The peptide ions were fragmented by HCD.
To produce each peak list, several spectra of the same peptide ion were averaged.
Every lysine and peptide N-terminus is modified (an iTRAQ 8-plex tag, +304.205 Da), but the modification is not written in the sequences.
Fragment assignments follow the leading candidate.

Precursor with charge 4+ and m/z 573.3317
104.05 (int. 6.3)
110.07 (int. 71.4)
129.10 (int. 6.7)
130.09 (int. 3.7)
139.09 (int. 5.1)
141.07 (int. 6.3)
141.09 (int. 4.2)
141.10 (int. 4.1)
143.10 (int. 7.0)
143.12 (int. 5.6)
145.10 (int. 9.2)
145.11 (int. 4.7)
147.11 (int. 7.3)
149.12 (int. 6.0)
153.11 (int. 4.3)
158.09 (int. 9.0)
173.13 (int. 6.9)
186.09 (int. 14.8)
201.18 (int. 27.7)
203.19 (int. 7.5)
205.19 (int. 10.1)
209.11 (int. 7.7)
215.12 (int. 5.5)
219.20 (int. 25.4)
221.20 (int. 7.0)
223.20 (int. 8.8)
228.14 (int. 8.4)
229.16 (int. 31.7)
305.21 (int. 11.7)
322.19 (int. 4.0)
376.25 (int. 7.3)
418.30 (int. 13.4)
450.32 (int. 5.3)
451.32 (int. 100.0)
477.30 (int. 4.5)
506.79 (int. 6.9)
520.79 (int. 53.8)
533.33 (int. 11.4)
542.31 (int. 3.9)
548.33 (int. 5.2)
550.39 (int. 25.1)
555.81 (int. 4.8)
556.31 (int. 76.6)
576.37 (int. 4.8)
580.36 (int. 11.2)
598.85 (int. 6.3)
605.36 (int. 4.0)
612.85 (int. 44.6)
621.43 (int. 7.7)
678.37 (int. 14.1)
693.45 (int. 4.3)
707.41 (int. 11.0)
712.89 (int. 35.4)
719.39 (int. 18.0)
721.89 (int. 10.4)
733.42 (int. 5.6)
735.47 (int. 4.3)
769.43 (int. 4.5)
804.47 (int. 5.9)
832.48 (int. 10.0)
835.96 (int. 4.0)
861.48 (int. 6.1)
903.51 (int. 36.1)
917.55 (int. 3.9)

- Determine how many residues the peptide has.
  Length: 16 residues.

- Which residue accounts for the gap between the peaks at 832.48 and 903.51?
  A gap of 71.03 fits alanine (A), residue mass 71.04.

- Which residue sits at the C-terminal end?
  Lysine, written K.

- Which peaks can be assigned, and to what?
  451.32 y1 +K; 550.39 y2 +V; 621.43 y3 +A; 735.47 y4 +N; 418.30 b1 +L; 533.33 b2 +D; 719.39 b4 +AD; 832.48 b5 +I; 903.51 b6 +A; 520.79 b7++ +H; 556.31 b8++ +A; 612.85 b9++ +L; 678.37 b10++ +M; 721.89 b11++ +S; 712.89 b11-H2O++; 769.43 b12-H2O++; 576.37 a3; 158.09 internal NA-CO; 186.09 internal NA; 209.11 internal AH; 228.14 internal IN; 322.19 internal IAH; 104.05 immonium M; 110.07 immonium H; 305.21 tag ion

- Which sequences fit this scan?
  LDADIAHALMSINAVK
Estimated confidence: near certain

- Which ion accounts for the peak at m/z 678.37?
  What appears at m/z 678.37 is b10++, namely the first 10 residues (LDADIAHALM), charge 2+.

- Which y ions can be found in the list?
  y1, y2, y3 and y4.

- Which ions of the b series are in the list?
  b1, b2, b4, b5, b6, b7, b8, b9, b10 and b11.